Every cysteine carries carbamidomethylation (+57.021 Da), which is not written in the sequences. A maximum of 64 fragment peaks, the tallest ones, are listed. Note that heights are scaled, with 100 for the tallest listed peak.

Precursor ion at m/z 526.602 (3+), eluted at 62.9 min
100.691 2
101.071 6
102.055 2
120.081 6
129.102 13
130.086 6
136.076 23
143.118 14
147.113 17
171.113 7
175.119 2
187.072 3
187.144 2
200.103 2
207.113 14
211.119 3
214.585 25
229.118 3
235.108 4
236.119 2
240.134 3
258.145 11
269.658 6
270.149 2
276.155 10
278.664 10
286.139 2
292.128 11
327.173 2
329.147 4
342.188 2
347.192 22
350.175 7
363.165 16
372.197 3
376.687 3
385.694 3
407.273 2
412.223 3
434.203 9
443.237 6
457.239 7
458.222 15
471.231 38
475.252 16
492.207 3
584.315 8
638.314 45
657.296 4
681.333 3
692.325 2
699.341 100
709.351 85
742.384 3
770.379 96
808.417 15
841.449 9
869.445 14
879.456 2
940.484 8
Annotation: y1 147.113 | y2 276.155 | y3 347.192 | y4 475.252 | y5 638.314 | y6 709.351 | y7 808.417 | y8 879.456 | b3 342.188 | b4 471.231 | b4^2 236.119 | b5 584.315 | b6 699.341 | b6^2 350.175 | b7 770.379 | b7^2 385.694 | b8 869.445 | b9 940.484 | y1-18 129.102 | y1-17 130.086 | y2-18 258.145 | y4-18 457.239 | y4-17 458.222 | y6-17 692.325 | b2-17 211.119 | b6-18 681.333 | b7-18^2 376.687 | a4 443.237 | a7 742.384 | a8 841.449 | int. AV-28 143.118 | int. AV 171.113 | int. DA 187.072 | int. QA 200.103 | int. AY-28 207.113 | int. LD 229.118 | int. AY 235.108 | int. DAV 286.139 | int. YQ 292.128 | int. QAE 329.147 | int. AYQ 363.165 | int. AYQA 434.203 | int. YQAE 492.207 | immonium Q 101.071 | immonium E 102.055 | immonium Y 136.076
Candidate peptides:
#1 ARNELDAVAYQAEK (confidence 0.99)
PTMs: none
Calculated mass: 1576.7845 Da
Matched intensity: 91%
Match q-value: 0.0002
Source protein: Chaperone protein DnaK (dnaK, B9L8Z0)
Protein positions: 530-543
Measured neutral mass: 1576.784 Da
Order not shown by the fragments: A1-N3

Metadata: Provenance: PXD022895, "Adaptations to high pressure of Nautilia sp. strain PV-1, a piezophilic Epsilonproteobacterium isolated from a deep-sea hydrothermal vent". The origin of the sample is Nautilia sp. PV-1. Sample details: strain: PV-1; material: cells; genome: NZ_CP026530. The peptides come from proteins digested with trypsin. Spectra from Q Exactive HF.